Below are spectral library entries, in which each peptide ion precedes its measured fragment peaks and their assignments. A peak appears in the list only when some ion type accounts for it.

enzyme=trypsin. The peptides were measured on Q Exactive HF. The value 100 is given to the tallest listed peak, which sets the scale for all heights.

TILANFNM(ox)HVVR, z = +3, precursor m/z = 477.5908
m=157.132 i=10.51 int(LA-CO)
m=175.118 i=32.59 y1
m=185.127 i=6.72 int(LA)
m=187.143 i=100.00 a2
m=215.138 i=18.99 b2
m=274.185 i=7.87 y2
m=299.169 i=1.66 int(LAN)
m=373.253 i=3.37 y3
m=510.314 i=6.87 y4
m=516.752 i=8.65 y8++
m=552.270 i=6.18 y9++
m=608.812 i=9.77 y10++
m=707.394 i=6.22 y6-CH4SO
m=771.389 i=5.45 y6
Estimated probability: 99%

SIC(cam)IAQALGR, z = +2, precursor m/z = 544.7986
m=143.117 i=19.58 int(LG-CO)
m=157.133 i=24.56 int(IA-CO)
m=171.112 i=17.05 int(LG)
m=173.128 i=91.43 a2
m=175.118 i=61.58 y1
m=185.128 i=17.62 int(IA)
m=201.123 i=46.48 b2
m=232.140 i=4.71 y2
m=246.126 i=33.74 int(IC(cam)-CO)
m=274.120 i=9.72 int(IC(cam))
m=361.152 i=16.96 b3
m=416.259 i=12.76 y4
m=615.356 i=100.00 y6
m=728.440 i=35.68 y7
m=888.468 i=62.15 y8
Estimated probability: 99%

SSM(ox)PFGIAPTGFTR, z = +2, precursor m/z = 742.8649
m=159.075 i=6.87 int(TG)
m=175.118 i=35.29 y1
m=217.132 i=15.66 int(PF-CO)
m=245.127 i=7.97 int(PF)
m=302.148 i=13.03 int(PFG)
m=322.105 i=31.44 b3
m=415.233 i=3.32 int(PFGI)
m=582.311 i=31.18 y11++
m=678.352 i=77.65 y6
m=749.389 i=100.00 y7
m=862.477 i=13.08 y8
m=919.493 i=67.08 y9
m=1066.561 i=18.55 y10
m=1163.614 i=57.22 y11
Estimated probability: 99%